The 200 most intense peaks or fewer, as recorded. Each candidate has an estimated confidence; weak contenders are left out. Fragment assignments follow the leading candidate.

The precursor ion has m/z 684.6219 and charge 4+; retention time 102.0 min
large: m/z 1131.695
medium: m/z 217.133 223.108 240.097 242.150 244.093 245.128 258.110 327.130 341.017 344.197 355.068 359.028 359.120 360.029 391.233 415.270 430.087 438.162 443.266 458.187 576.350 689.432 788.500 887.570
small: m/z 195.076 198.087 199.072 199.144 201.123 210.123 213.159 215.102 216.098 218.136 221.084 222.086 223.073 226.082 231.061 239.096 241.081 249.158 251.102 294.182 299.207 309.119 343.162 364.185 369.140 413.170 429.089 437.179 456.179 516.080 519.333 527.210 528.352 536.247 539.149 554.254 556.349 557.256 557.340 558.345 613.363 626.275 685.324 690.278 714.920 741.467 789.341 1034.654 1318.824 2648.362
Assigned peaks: 294.182 y2, 391.233 y3, 519.333 y4, 576.350 y5, 689.432 y6, 788.500 y7, 887.570 y8, 1131.695 y10, 215.102 b2, 458.187 b4, 557.256 b5, 714.920 y13-NH3++, 299.207 int. IGK, 343.162 int. DQV, 344.197 int. VPF, 359.120 int. DDQ, 364.185 int. LSY, 443.266 int. VPFV, 556.349 int. PFVVI
Likeliest peptide: VDDQVLSYLQEQSVPFVVIGKPFK
Probability correct: 0.98
Close rivals: n/a
Modifications: none | Calculated mass: 2734.4582 Da | Matched intensity: 47% | Bonds covered: 11 of 23 | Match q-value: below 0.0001 | Species: Priestia megaterium | Residues whose order the peaks leave open: V1-D2, D3-Q4, L6-V14, P15-F16, F23-K24

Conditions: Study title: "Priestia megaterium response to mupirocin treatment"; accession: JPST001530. Organism(s): Priestia megaterium NBRC 15308 = ATCC 14581. Experimental condition: strain: NBRC 15308 (ATCC 14581). The protease here was trypsin. The instrument in this experiment was Q Exactive.